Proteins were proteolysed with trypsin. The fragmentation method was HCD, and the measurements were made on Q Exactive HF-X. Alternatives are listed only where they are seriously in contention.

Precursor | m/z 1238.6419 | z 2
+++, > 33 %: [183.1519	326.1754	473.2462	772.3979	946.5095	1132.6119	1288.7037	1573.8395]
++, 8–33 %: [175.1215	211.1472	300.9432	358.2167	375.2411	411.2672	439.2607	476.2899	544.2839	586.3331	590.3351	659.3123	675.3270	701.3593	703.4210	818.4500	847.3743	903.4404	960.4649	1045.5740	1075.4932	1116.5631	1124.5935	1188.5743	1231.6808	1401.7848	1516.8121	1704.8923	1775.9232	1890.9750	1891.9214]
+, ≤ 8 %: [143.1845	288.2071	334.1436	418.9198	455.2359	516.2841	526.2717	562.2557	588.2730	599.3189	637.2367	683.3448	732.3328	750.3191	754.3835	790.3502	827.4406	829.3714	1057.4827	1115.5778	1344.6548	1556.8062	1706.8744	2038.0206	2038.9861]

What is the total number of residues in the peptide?
A total of 23 residues.

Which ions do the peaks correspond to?
| m/z | ion |
|---|---|
| 1288.70 | y12 |
| 1132.61 | y10 |
| 473.25 | internal-DPIF |
| 1573.84 | y15 |
| 326.18 | b3 |
| 772.40 | b7 |
| 183.15 | internal-PI-CO |
| 946.51 | y8 |
| 1401.78 | y13 |
| 903.44 | b8 |
| 211.15 | internal-PI |
| 703.42 | y6 |
| 590.34 | y5 |
| 544.28 | internal-PIFDA |
| 818.45 | y7 |
| 586.33 | b5 |
| 1704.89 | y16 |
| 1231.68 | y11 |
| 175.12 | y1 |
| 675.33 | internal-PIFDAM |
| 358.22 | y3-NH3 |
| 476.29 | y4 |
| 1045.57 | y9 |
| 439.26 | b4 |
| 960.46 | b9 |
| 1075.49 | b10 |
| 375.24 | y3 |
| 1516.81 | y14 |
| 1124.59 | y21++ |
| 1188.57 | b11 |
| 1775.92 | y17 |
| 701.36 | b6 |
| 411.27 | a4 |
| 334.14 | internal-FDA |
| 683.34 | b6-H2O |
| 1115.58 | y10-NH3 |
| 288.21 | y2 |
| 1057.48 | b10-H2O |
| 2038.02 | y19 |
| 1556.81 | y15-NH3 |
| 754.38 | b7-H2O |

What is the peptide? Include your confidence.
{"LDPIFDAMGDIGVSVQDLNTSIR": "98%"}

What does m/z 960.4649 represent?
Assignment for m/z 960.4649: b9, i.e. the first 9 residues (LDPIFDAMG), charge 1+.